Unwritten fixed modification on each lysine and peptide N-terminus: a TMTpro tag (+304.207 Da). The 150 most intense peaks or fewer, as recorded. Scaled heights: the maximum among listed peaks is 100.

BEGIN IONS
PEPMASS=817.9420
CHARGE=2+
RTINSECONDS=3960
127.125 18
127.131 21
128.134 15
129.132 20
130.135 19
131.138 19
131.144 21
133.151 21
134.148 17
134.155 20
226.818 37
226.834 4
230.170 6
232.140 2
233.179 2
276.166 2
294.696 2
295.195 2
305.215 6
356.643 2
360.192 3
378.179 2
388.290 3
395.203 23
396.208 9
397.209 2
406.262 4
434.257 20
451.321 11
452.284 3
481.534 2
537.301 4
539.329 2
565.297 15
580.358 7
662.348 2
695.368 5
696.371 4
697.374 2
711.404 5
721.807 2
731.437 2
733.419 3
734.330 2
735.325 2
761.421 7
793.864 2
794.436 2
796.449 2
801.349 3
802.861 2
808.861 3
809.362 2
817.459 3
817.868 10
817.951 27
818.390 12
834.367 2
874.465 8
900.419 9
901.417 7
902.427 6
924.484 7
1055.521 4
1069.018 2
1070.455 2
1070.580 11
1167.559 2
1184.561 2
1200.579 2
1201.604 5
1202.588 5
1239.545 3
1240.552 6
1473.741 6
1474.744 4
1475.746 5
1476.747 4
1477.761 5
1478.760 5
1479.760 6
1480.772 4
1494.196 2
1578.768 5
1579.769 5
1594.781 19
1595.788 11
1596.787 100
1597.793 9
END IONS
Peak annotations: 451.321 y1 +K | 580.358 y2 +E | 711.404 y3 +M | 874.465 y4 +Y | 1070.580 y6 +PV | 434.257 b1 +E | 565.297 b2 +M | 662.348 b3 +P | 761.421 b4 +V | 924.484 b5 +Y | 1055.521 b6 +M | 1184.561 b7 +E | 406.262 a1 | 537.301 a2 | 733.419 a4 | 360.192 PVY internal | 305.215 cleaved tag | 127.125 tag reporter | 127.131 tag reporter | 128.134 tag reporter | 129.132 tag reporter | 130.135 tag reporter | 131.138 tag reporter | 131.144 tag reporter | 133.151 tag reporter | 134.148 tag reporter | 134.155 tag reporter
ID: EMPVYMEK
P(correct): 0.99
Could also be: none
PTMs: only the fixed ones; Calculated monoisotopic mass: 1633.8705 Da; Explained intensity: 42%; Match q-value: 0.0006; Protein match: Cys-tRNA(Pro)/Cys-tRNA(Cys) deacylase (Bd2844, Q6MJD5); Location: 115-122; Neutral mass: 1633.869 Da

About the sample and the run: Source species: Bdellovibrio bacteriovorus HD100. Sample conditions: strain: HD100 and K-12 MG1655; material: cell pellet; genotype: wild type; medium: Ca/HEPES buffer. The digestion used trypsin. The instrument was Orbitrap Fusion Lumos.